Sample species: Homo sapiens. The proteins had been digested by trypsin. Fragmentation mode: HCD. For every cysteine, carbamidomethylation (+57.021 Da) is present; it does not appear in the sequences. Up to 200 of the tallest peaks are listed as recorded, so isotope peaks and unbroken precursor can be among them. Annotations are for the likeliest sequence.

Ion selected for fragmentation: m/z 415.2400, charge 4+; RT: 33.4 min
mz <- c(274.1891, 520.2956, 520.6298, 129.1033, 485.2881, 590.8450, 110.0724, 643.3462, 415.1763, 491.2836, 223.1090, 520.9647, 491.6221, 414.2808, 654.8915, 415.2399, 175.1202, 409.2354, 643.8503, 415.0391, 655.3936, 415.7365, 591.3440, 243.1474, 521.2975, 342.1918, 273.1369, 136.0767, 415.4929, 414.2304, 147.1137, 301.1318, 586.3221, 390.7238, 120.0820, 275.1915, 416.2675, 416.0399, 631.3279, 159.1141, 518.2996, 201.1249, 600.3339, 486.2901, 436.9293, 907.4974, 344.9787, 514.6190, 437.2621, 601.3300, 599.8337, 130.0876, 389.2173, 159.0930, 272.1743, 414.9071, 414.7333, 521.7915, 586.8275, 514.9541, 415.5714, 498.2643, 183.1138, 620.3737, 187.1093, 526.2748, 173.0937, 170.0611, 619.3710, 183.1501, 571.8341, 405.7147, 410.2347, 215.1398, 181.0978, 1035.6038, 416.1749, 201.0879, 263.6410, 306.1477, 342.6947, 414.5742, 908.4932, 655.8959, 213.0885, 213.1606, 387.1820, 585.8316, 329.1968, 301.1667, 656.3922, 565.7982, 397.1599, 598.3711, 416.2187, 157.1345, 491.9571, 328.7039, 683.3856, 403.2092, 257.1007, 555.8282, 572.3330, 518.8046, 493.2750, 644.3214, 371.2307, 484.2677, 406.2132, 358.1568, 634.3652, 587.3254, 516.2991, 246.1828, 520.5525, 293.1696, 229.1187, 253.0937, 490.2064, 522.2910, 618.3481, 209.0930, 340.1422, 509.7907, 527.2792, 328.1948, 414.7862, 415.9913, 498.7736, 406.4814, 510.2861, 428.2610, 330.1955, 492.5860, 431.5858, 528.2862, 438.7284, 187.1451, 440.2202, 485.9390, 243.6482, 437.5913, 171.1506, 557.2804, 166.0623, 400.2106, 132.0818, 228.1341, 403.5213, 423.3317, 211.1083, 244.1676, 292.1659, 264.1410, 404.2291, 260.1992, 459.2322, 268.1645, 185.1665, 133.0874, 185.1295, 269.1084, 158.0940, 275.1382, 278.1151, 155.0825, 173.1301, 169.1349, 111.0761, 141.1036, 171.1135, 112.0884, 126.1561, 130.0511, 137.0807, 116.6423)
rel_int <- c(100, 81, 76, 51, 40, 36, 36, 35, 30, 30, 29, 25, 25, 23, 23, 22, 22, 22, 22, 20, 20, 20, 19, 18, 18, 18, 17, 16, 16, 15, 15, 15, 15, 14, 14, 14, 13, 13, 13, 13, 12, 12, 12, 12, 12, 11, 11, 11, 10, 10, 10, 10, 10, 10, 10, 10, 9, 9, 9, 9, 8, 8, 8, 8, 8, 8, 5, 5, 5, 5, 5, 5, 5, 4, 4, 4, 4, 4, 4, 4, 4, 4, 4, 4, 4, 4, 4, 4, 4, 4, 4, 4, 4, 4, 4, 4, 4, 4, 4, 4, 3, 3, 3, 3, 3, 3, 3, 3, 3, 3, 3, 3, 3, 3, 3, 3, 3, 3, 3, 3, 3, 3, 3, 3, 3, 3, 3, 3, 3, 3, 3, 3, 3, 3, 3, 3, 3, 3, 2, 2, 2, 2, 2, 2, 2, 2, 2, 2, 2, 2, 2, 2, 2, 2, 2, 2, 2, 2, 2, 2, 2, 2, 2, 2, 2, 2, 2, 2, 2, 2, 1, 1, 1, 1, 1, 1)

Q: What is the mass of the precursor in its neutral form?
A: 1656.931 Da, i.e. (m/z − 1.00728) × 4.

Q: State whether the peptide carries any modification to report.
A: No, none.

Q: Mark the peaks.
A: 175.1202: y1+ | 274.1891: y2+ | 389.2173: y3+ | 526.2748: y4+ | 263.6410: y4++ | 590.8450: y9++ | 654.8915: y10++ | 436.9293: y10+++ | 491.2836: y11+++ | 520.2956: y12+++ | 187.1093: b2+ | 158.0940: y1-NH3+ | 330.1955: b6-H2O++ | 159.1141: a2+ | 415.2399: precursor++++ | 110.0724: Imm-H | 112.0884: Imm-R-NH3 | 136.0767: Imm-Y | 159.0930: Imm-W | 111.0761: Imm-H isotope | 137.0807: Imm-Y isotope | 264.1410: y4++ isotope | 275.1915: y2+ isotope | 415.4929: precursor++++ isotope | 437.2621: y10+++ isotope | 491.6221: y11+++ isotope | 491.9571: y11+++ 2nd isotope | 520.6298: y12+++ isotope | 520.9647: y12+++ 2nd isotope | 521.2975: y12+++ 3rd isotope | 527.2792: y4+ isotope | 591.3440: y9++ isotope | 655.3936: y10++ isotope | 655.8959: y10++ 2nd isotope | 656.3922: y10++ 3rd isotope

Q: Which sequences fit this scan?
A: VSYKAKRWIHDVR [99%]

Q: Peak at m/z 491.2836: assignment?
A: That's y11+++ at m/z 491.2836, in other words the last 11 residues (YKAKRWIHDVR), charge 3+.

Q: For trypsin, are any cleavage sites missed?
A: Yes, 3; the enzyme did not cut after K4, K6 and R7.